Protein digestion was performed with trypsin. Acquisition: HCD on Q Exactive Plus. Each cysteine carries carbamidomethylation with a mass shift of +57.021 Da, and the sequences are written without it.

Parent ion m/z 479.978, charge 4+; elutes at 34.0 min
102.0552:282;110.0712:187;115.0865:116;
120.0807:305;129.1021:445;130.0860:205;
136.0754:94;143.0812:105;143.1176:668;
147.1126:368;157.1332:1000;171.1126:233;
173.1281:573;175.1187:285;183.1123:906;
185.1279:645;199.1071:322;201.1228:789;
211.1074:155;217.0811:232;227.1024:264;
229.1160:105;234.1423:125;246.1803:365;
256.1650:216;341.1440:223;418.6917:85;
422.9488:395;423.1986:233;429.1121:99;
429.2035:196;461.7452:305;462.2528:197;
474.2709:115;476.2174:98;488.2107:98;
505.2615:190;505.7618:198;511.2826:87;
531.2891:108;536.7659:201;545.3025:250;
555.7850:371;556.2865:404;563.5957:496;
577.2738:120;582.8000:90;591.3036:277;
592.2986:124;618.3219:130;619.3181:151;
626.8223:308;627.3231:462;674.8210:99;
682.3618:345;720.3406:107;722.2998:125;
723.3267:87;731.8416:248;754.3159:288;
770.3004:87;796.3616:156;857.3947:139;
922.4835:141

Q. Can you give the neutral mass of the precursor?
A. 1915.883 Da. Working: subtract the proton mass 1.00728 from the m/z, then multiply by 4.

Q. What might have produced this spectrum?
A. EVPENFESKHEESEVK
Probability: 0.99

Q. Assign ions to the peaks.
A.
a1 102.0552
H immonium 110.0712
F immonium 120.0807
y1-H2O 129.1021
y1-NH3 130.0860
y1 147.1126
a2 201.1228
b2-H2O 211.1074
b2 229.1160
y2 246.1803
internal-PEN 341.1440
y14(4+) 422.9488
y14(4+) iso1 423.1986
y7(2+) 429.2035
y4 462.2528
internal-PENF 488.2107
y9(2+) 536.7659
y14(3+) 563.5957
y5 591.3036
y11(2+) 674.8210
y6 720.3406
y12-NH3(2+) 723.3267
y12(2+) 731.8416
y13(2+) 796.3616
y7 857.3947